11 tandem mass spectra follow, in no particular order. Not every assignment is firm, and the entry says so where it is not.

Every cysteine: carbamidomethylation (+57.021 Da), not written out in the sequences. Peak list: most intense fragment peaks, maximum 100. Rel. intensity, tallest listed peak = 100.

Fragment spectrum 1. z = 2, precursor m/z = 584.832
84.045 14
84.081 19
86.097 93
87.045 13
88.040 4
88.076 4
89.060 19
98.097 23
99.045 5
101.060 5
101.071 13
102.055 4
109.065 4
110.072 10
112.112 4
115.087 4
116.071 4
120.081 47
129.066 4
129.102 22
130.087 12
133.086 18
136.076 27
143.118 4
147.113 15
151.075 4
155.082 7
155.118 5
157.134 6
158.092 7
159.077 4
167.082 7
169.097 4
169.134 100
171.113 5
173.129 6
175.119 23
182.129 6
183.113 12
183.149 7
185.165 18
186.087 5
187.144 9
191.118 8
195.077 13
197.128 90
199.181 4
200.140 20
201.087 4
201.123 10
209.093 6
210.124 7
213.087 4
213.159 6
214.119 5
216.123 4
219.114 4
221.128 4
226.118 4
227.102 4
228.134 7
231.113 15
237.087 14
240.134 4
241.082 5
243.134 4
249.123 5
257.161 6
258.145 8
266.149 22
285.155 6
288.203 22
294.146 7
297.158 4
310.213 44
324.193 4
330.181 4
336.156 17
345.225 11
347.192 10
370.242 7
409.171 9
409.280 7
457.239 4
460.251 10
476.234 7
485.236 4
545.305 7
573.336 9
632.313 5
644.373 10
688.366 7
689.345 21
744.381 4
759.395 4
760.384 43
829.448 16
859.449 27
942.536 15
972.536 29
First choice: [+26.0157]-AVLVAGGVEAEK
How sure: fairly confident
Runners-up: none found
PTMs: an acetaldehyde adduct on the N-terminus
Backbone bonds with an ion: 7 of 11
Peak assignments: imm E-H2O at 84.05, imm K-NH3 at 84.08, imm L/I at 86.10, imm E at 102.06, y_1-H2O at 129.10, y_1-NH3 at 130.09, y_1 at 147.11, a_2 at 169.13, internal AGG at 186.09, b_2 at 197.13, internal GGV at 214.12, internal VAG at 228.13, y_2-H2O at 258.15, internal VAGG at 285.16, b_3 at 310.21, y_3 at 347.19, b_4 at 409.28, y_4 at 476.23, y_7 at 689.35, y_8 at 760.38, y_9 at 859.45, y_10 at 972.54

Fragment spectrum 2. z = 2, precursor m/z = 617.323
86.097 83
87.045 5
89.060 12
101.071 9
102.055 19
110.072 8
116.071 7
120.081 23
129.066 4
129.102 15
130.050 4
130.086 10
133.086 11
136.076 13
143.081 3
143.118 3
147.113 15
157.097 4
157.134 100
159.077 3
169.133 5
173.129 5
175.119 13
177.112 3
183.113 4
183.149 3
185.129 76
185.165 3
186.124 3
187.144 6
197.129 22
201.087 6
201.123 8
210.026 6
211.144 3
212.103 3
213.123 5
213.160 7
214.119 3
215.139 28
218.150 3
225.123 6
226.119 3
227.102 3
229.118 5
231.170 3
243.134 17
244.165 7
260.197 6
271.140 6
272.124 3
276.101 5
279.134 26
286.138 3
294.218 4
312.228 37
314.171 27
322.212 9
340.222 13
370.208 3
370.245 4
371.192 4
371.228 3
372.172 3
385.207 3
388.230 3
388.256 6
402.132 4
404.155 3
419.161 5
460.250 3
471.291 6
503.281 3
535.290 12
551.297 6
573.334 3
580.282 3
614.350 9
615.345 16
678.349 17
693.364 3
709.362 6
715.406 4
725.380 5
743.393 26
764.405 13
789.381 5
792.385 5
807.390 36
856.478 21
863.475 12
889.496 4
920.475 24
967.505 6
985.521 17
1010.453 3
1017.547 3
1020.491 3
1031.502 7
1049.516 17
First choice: ALEIEE[+14.0157]M[+15.9949]QLK
How sure: fairly confident
Runners-up: none found
PTMs: methylation on E6 and oxidation on M7
Backbone bonds with an ion: 8 of 9
Peak assignments: imm L/I at 86.10, imm Q at 101.07, imm E at 102.06, y_1-H2O at 129.10, y_1-NH3 at 130.09, y_1 at 147.11, a_2 at 157.13, b_2 at 185.13, internal LE-CO at 215.14, internal LE-H2O at 225.12, internal LE at 243.13, y_2 at 260.20, internal M[+15.9949]Q at 276.10, b_3 at 314.17, y_3-H2O at 370.25, y_3-NH3 at 371.23, y_3 at 388.26, internal E[+14.0157]M[+15.9949]Q at 419.16, y_4-CH4SO at 471.29, y_4 at 535.29, y_5-CH4SO at 614.35, y_5 at 678.35, y_6-CH4SO at 743.39, y_6-H2O at 789.38, y_6 at 807.39, y_7-CH4SO at 856.48, y_7 at 920.48, y_8-CH4SO at 985.52, y_8-H2O at 1031.50, y_8 at 1049.52

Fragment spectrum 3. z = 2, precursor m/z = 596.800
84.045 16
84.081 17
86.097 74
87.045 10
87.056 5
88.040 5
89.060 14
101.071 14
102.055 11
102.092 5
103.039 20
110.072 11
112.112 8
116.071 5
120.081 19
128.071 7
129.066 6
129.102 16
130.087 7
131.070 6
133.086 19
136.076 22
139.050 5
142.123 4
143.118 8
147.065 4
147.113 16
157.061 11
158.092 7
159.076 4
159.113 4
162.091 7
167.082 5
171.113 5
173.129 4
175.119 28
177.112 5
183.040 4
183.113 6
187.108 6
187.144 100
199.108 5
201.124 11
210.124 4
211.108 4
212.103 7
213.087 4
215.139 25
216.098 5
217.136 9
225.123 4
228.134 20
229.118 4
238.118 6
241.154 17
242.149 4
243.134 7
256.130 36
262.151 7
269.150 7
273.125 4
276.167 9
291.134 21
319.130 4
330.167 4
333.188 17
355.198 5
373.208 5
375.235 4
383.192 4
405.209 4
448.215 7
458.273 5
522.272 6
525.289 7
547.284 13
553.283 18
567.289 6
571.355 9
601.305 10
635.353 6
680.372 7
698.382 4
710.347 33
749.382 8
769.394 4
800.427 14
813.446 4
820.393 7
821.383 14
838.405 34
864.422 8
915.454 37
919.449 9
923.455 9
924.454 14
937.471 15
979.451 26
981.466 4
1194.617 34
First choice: [+42.0106]-GGVVQYVDASR
How sure: leaning
Runners-up: none found
Peak assignments: imm Q-NH3 at 84.05, imm D at 88.04, imm Q at 101.07, a_2 at 129.07, imm Y at 136.08, b_2-H2O at 139.05, b_2 at 157.06, y_1-NH3 at 158.09, y_1 at 175.12, a_3 at 228.13, b_3-H2O at 238.12, b_3 at 256.13, y_2 at 262.15, y_3 at 333.19, b_4 at 355.20, y_4 at 448.22, y_5 at 547.28, y_6 at 710.35, y_7-H2O at 820.39, y_7-NH3 at 821.38, y_7 at 838.41, y_8 at 937.47

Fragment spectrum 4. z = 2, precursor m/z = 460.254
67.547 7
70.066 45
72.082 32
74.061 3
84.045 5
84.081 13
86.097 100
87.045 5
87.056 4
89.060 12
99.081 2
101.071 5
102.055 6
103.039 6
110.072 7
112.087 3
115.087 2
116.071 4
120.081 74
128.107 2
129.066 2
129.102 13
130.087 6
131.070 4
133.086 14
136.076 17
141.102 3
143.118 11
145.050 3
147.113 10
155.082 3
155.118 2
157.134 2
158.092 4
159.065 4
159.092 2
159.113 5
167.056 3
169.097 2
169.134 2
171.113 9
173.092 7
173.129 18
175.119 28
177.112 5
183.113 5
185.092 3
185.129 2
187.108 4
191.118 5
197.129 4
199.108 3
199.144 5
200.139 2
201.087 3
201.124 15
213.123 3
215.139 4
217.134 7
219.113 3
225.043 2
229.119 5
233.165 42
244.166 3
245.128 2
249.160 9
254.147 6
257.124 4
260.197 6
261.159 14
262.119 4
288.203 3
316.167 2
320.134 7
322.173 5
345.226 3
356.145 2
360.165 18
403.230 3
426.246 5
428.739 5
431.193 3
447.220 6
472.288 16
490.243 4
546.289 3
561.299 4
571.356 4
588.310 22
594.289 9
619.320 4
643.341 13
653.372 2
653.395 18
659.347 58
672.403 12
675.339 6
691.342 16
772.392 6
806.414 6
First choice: no confident match

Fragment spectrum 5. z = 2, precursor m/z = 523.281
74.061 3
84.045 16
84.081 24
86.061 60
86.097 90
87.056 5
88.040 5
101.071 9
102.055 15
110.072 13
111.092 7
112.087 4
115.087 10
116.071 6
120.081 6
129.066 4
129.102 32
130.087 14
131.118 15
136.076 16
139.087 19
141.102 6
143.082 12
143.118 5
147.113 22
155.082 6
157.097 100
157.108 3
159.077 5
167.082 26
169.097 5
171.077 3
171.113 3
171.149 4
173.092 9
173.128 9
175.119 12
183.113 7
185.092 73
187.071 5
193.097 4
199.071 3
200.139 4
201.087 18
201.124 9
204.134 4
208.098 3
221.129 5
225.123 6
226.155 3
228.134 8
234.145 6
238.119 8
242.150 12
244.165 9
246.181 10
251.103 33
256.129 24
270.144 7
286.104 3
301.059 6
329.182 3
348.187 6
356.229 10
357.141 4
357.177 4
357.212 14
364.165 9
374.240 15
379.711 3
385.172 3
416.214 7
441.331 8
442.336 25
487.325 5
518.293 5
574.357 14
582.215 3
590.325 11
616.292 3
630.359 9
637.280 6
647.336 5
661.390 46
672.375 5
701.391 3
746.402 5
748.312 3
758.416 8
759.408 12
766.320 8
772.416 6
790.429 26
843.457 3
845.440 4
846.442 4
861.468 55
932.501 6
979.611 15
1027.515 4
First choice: [+42.0106]-AAAESSIQVK
How sure: leaning
Runners-up: none found
Peak assignments: imm E-H2O at 84.05, imm K-NH3 at 84.08, a_1 at 86.06, imm L/I at 86.10, imm Q at 101.07, imm E at 102.06, internal AA-CO at 115.09, y_1-H2O at 129.10, y_1-NH3 at 130.09, internal AA at 143.08, y_1 at 147.11, a_2 at 157.10, b_2-H2O at 167.08, internal AE-CO at 173.09, internal SI-CO at 173.13, internal SI-H2O at 183.11, b_2 at 185.09, internal AE at 201.09, internal SI at 201.12, a_3 at 228.13, b_3-H2O at 238.12, internal IQ at 242.15, y_2 at 246.18, b_3 at 256.13, internal SIQ at 329.18, y_3-H2O at 356.23, a_4 at 357.18, y_3-NH3 at 357.21, y_3 at 374.24, b_4 at 385.17, internal SSIQ at 416.21, y_4 at 487.33, y_5 at 574.36, y_6 at 661.39, y_7-H2O at 772.42, y_7 at 790.43, y_8-H2O at 843.46, y_8 at 861.47, y_9 at 932.50

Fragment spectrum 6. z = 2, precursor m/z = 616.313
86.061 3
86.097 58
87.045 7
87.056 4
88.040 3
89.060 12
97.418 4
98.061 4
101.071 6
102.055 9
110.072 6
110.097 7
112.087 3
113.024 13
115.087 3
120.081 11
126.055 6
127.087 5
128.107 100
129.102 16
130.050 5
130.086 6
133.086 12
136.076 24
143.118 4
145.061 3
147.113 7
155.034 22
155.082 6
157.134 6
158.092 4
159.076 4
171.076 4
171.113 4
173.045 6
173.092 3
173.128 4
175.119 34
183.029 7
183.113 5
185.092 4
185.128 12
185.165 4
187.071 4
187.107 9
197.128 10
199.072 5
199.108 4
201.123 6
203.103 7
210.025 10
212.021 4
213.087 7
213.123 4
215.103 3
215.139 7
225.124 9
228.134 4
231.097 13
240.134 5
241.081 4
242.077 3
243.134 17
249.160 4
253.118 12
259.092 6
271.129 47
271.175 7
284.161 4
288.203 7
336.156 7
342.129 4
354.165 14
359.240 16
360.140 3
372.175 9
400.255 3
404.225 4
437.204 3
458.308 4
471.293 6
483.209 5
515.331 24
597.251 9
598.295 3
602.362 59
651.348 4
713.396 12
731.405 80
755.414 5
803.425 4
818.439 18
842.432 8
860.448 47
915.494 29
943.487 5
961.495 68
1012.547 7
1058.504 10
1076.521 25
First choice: [+42.0106]-LDTEESGVALR
How sure: leaning
Runners-up: none found
Peak assignments: imm L/I at 86.10, imm D at 88.04, imm E at 102.06, imm R-NH3 at 112.09, a_1 at 128.11, internal VA-CO at 143.12, internal SG at 145.06, internal AL-CO at 157.13, y_1-NH3 at 158.09, internal VA at 171.11, y_1 at 175.12, internal AL at 185.13, internal TE-CO at 203.10, internal TE-H2O at 213.09, internal GVA at 228.13, internal TE at 231.10, internal EE-H2O at 241.08, a_2 at 243.13, b_2-H2O at 253.12, internal EE at 259.09, b_2 at 271.13, y_2-NH3 at 271.18, y_2 at 288.20, internal TEE-H2O at 342.13, b_3-H2O at 354.17, y_3 at 359.24, internal TEE at 360.14, b_3 at 372.18, y_4 at 458.31, b_4-H2O at 483.21, y_5 at 515.33, y_6 at 602.36, y_7-H2O at 713.40, y_7 at 731.41, y_8-H2O at 842.43, y_8 at 860.45, y_9-H2O at 943.49, y_9 at 961.50, y_10-H2O at 1058.50, y_10 at 1076.52

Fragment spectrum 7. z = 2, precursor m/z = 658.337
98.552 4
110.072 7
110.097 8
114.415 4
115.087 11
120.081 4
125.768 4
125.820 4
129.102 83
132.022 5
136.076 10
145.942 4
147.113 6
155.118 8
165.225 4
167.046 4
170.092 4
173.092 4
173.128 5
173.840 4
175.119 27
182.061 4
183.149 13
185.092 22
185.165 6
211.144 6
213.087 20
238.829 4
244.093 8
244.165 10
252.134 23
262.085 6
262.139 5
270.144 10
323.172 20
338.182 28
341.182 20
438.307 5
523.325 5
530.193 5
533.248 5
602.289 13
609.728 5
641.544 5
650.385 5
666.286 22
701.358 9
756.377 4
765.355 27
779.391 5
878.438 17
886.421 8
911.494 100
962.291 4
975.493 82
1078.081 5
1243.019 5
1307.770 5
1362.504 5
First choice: [+26.0157]-ADKPLVGTGM[+15.9949]ER
How sure: leaning
Runners-up: none found
Peak assignments: y_1 at 175.12, a_2 at 185.09, b_2 at 213.09, b_3-H2O at 323.17, b_3 at 341.18, internal KPLV at 438.31, y_6-CH4SO at 602.29, b_6 at 650.39, y_6 at 666.29, y_7-CH4SO at 701.36, y_7 at 765.36, y_8 at 878.44, y_9-CH4SO at 911.49, y_9 at 975.49

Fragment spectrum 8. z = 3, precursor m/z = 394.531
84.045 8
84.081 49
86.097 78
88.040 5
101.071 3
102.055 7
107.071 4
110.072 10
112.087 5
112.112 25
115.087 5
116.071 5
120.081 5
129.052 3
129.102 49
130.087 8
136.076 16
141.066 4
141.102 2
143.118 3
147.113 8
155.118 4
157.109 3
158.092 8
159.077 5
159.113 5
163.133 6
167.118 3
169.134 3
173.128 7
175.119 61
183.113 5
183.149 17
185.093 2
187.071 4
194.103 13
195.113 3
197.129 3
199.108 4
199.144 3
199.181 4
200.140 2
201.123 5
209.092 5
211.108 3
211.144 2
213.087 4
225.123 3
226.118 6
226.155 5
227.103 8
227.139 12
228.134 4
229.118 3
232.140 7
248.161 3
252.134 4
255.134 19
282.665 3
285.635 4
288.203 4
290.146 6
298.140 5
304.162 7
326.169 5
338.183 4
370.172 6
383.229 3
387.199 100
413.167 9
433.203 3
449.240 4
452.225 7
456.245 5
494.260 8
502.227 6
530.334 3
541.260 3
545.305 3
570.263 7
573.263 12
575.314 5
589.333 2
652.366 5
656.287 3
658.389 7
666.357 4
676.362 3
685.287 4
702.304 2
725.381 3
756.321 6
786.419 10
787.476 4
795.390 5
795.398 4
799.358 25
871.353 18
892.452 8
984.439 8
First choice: [+26.0157]-IDKPEADPDR
How sure: fairly confident
Runners-up: none found
PTMs: an acetaldehyde adduct on the N-terminus
Backbone bonds with an ion: 8 of 9
Peak assignments: imm E-H2O at 84.05, imm K-NH3 at 84.08, imm L/I at 86.10, imm D at 88.04, imm E at 102.06, imm R-NH3 at 112.09, a_1 at 112.11, y_1-H2O at 157.11, y_1-NH3 at 158.09, internal AD-CO at 159.08, y_1 at 175.12, b_3-H2O++ at 183.11, internal DP-CO at 185.09, internal AD at 187.07, y_3++ at 194.10, internal PE-CO at 199.11, internal PE-H2O at 209.09, internal DP at 213.09, internal KP at 226.16, internal PE at 227.10, a_2 at 227.14, b_2 at 255.13, y_2 at 290.15, internal PEA at 298.14, y_3-NH3 at 370.17, b_3 at 383.23, y_3 at 387.20, internal PEAD at 413.17, y_4 at 502.23, y_5 at 573.26, y_6 at 702.30, b_7 at 795.39, y_7 at 799.36

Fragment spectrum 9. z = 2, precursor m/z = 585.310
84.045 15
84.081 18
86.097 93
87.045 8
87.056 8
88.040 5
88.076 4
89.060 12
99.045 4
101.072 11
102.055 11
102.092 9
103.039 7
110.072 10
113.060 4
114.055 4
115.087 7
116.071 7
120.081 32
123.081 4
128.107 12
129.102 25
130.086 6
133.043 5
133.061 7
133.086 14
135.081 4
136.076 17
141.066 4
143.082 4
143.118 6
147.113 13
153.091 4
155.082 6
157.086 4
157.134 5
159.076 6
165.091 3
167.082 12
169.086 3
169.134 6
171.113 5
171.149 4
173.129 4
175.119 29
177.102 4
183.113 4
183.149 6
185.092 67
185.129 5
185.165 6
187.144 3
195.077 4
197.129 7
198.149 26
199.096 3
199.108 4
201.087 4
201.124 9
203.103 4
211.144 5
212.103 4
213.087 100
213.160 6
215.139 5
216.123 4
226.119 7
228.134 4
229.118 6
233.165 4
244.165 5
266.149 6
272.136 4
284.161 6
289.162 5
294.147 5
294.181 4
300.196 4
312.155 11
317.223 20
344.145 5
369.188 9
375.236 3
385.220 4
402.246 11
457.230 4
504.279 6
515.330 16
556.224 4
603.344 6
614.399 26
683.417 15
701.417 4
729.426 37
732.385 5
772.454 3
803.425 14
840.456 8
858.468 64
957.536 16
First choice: [+26.0157]-DAVEDVILNR
How sure: leaning
Runners-up: none found
Peak assignments: imm E-H2O at 84.05, imm L/I at 86.10, imm N at 87.06, imm D at 88.04, imm E at 102.06, a_1 at 114.06, internal AV-CO at 143.12, internal AV at 171.11, y_1 at 175.12, a_2 at 185.09, internal VI-CO at 185.17, b_2-H2O at 195.08, internal VE-CO at 201.12, b_2 at 213.09, internal VI at 213.16, internal LN at 228.13, internal VE at 229.12, y_2-NH3 at 272.14, a_3 at 284.16, y_2 at 289.16, b_3-H2O at 294.15, b_3 at 312.16, internal VED at 344.15, y_3-NH3 at 385.22, y_3 at 402.25, internal EDVI at 457.23, y_4 at 515.33, b_5 at 556.22, y_5 at 614.40, y_6 at 729.43, y_7-H2O at 840.46, y_7 at 858.47, y_8 at 957.54

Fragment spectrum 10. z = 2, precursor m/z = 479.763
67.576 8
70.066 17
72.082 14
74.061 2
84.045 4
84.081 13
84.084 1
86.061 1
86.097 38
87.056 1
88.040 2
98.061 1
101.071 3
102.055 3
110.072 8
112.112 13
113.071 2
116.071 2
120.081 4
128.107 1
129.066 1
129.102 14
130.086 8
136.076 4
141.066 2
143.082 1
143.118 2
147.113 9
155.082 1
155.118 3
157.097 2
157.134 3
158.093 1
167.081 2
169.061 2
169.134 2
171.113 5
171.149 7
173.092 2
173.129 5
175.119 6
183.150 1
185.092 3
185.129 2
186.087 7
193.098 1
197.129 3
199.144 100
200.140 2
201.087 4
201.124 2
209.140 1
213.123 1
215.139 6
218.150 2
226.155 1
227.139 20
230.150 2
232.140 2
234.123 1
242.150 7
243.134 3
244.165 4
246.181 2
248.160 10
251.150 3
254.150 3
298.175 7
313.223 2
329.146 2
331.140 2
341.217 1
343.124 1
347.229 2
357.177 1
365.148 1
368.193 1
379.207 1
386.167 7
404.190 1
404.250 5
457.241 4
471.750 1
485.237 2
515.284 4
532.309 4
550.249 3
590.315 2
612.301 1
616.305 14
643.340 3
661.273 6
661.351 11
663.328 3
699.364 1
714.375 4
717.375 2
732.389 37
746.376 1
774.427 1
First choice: [+26.0157]-SLAEQGVTK
How sure: leaning
Runners-up: none found
Peak assignments: imm V at 72.08, imm T at 74.06, imm E-H2O at 84.05, imm K-NH3 at 84.08, a_1 at 86.06, imm L/I at 86.10, imm Q at 101.07, imm E at 102.06, y_1-H2O at 129.10, y_1-NH3 at 130.09, y_1 at 147.11, internal GV at 157.10, internal LA-CO at 157.13, internal QG-CO at 158.09, internal AE-CO at 173.09, internal VT-CO at 173.13, internal LA at 185.13, internal QG at 186.09, a_2 at 199.14, internal AE at 201.09, internal VT at 201.12, b_2 at 227.14, y_2-H2O at 230.15, y_2 at 248.16, b_3 at 298.18, internal AEQ at 329.15, y_3 at 347.23, internal AEQG at 386.17, y_4 at 404.25, y_5-NH3 at 515.28, y_5 at 532.31, b_6 at 612.30, y_6-H2O at 643.34, y_6 at 661.35, y_7-H2O at 714.38, y_7 at 732.39

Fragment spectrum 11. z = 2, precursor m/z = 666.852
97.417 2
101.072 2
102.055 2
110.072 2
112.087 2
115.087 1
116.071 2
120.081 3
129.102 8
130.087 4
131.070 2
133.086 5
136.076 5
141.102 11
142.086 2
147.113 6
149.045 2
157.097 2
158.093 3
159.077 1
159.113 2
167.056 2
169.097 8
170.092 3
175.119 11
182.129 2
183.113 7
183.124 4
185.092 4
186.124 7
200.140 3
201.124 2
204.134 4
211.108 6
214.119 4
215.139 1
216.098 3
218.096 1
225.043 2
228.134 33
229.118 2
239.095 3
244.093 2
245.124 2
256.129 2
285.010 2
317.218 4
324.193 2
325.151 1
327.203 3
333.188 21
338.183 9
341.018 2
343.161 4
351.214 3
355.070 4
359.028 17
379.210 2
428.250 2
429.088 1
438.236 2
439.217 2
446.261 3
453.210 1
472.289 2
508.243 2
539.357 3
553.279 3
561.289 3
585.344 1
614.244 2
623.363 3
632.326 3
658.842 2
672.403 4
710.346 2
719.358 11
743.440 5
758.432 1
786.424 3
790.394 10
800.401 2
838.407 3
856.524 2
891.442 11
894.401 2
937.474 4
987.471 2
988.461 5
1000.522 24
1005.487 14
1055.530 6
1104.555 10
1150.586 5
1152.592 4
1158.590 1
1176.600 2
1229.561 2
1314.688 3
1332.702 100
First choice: [+26.0157]-RGGVVQYVDASR
How sure: fairly confident
Runners-up: none found
PTMs: an acetaldehyde adduct on the N-terminus
Backbone bonds with an ion: 7 of 11
Peak assignments: imm Q at 101.07, imm R-NH3 at 112.09, imm Y at 136.08, y_1-NH3 at 158.09, y_1 at 175.12, b_1 at 183.12, y_2-NH3 at 245.12, y_3 at 333.19, b_4-NH3 at 379.21, b_6 at 623.36, y_6 at 710.35, a_7 at 758.43, b_7 at 786.42, y_7 at 838.41, y_8 at 937.47, b_9 at 1000.52, y_11 at 1150.59, b_11 at 1158.59, parent at 1332.70

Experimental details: Protease used: trypsin. Instrument = Q Exactive. These are deconvoluted peaks, so an ion of higher charge, the precursor included, can appear at its 1+ m/z.